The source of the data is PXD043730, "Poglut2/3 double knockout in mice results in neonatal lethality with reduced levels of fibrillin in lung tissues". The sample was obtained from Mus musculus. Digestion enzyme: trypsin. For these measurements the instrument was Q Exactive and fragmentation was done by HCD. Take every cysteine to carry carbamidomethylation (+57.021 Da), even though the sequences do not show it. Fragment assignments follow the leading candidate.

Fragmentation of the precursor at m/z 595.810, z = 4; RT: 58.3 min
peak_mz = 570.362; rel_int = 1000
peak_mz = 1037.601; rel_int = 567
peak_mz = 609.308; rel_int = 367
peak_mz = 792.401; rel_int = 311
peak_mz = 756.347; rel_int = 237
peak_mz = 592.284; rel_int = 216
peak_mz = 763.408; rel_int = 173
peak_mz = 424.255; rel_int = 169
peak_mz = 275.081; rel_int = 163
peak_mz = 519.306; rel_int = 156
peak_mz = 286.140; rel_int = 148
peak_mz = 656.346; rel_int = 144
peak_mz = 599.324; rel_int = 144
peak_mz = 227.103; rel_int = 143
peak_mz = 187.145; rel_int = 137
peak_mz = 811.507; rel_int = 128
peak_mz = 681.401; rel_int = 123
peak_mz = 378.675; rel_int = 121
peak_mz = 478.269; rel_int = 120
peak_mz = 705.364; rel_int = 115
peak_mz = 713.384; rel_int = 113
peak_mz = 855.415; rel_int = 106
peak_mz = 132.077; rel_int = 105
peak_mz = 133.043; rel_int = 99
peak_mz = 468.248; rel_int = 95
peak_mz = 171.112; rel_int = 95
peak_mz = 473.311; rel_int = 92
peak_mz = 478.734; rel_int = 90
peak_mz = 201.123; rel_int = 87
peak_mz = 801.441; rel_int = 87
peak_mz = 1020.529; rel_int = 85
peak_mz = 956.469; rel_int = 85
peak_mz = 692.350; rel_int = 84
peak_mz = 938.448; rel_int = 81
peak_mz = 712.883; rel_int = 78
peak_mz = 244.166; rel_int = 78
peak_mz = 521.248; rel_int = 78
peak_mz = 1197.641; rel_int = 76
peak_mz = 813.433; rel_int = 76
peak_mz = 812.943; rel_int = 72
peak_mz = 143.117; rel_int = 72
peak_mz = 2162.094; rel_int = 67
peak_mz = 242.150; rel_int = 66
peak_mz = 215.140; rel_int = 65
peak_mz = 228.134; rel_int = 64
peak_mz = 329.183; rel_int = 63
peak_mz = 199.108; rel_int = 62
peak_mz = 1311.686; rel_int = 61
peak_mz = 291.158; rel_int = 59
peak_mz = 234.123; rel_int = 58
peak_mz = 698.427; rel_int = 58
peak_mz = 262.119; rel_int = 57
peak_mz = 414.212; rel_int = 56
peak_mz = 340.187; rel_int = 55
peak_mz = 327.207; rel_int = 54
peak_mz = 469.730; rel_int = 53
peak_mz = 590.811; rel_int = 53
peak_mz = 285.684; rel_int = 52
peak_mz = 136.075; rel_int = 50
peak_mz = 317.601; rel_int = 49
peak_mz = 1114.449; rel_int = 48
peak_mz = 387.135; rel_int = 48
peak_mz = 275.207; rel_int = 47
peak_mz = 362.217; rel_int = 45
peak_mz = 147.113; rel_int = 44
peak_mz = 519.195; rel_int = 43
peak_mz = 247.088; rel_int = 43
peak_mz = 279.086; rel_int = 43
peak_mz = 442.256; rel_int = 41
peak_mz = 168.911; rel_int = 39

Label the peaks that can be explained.
133.043: C(cam) immonium
147.113: y(1)+
171.112: internal-PT-CO
187.145: internal-TL-CO
199.108: internal-PT
201.123: internal-VT
215.140: internal-TL
227.103: internal-PE
228.134: internal-LN
242.150: internal-LQ
247.088: internal-NC-CO
275.081: internal-NC
275.207: y(2)+
279.086: internal-MM(ox)
285.684: y(5)++
327.207: internal-PTK
329.183: internal-TLN
340.187: internal-PEL
378.675: b(6)++
387.135: internal-CPE
424.255: internal-PPTK
468.248: internal-PELQ
469.730: b(8)-H2O++
473.311: y(4)+
478.269: b(4)+
478.734: b(8)++
519.306: y(9)++
570.362: y(5)+
590.811: y(10)-NH3++
599.324: y(10)++
609.308: b(5)+
656.346: y(11)++
681.401: y(6)-NH3+
692.350: b(6)-CH4SO+
698.427: y(6)+
712.883: y(12)++
713.384: y(12)++ iso1
756.347: b(6)+
763.408: y(13)++
811.507: y(7)+
812.943: y(14)++
855.415: b(7)+
938.448: b(8)-H2O+
956.469: b(8)+
1037.601: y(9)+
1197.641: y(10)+
1311.686: y(11)+

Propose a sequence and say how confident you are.
KFTTMM(ox)VTLNCPELQPPTKK
Match confidence: 98%
Could also be: -

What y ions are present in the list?
y1, y2, y4, y5, y6, y7, y9, y10, y11, y12, y13 and y14.